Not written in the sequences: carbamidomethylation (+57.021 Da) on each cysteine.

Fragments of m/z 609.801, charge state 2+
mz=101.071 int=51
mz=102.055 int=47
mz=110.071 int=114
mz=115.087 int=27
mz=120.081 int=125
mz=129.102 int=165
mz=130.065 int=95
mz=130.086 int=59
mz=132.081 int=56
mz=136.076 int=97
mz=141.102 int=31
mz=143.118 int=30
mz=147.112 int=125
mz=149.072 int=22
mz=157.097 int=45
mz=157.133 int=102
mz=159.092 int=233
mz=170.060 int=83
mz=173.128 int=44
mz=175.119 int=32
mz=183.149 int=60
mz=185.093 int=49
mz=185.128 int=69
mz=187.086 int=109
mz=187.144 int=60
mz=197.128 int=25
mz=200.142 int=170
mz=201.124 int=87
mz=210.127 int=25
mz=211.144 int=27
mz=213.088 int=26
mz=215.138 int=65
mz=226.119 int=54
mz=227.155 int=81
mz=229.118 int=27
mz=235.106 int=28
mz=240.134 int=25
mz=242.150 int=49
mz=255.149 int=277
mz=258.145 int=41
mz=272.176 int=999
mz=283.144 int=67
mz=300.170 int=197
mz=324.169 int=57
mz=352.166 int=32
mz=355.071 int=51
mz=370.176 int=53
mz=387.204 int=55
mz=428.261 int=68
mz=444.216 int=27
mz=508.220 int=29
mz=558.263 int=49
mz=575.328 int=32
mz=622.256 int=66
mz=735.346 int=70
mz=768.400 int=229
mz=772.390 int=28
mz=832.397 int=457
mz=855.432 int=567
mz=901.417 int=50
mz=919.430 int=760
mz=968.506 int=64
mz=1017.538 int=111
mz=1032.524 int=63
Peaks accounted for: 508.220 = y4, 622.256 = y5 +N, 735.346 = y6 +L, 832.397 = y7 +P, 919.430 = y8 +S, 1032.524 = y9 +I, 300.170 = b2 +WI, 387.204 = b3 +S, 768.400 = b7, 558.263 = y5-CH4SO, 855.432 = y8-CH4SO, 901.417 = y8-H2O, 272.176 = a2, 157.097 = int(SP-CO), 173.128 = int(IS-CO), 183.149 = int(PL-CO), 185.093 = int(SP), 201.124 = int(IS), 211.144 = int(PL), 102.055 = imm E, 159.092 = imm W
First choice: WISPLNGERM(ox) (confidence 0.99)
Mods: oxidation on M10; Elemental formula: C53H83N15O16S; Calculated mass: 1217.5863 Da; Explained intensity: 59%; Cleavages seen: 7 of 9; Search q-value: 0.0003; From protein: Apolipoprotein B-100 (apoba, A0A8N7T7N7); Protein positions: 711-720; Taxon: Danio rerio; Peptide ends: one end was not made by the enzyme; Order taken from the database: E8-M10

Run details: Organism(s): Danio rerio. Sample details: material: larval heads. Proteins were proteolysed with trypsin. The instrument was Q Exactive. Fragment m/z values are singly charged equivalents where a charge could be assigned, and as recorded otherwise.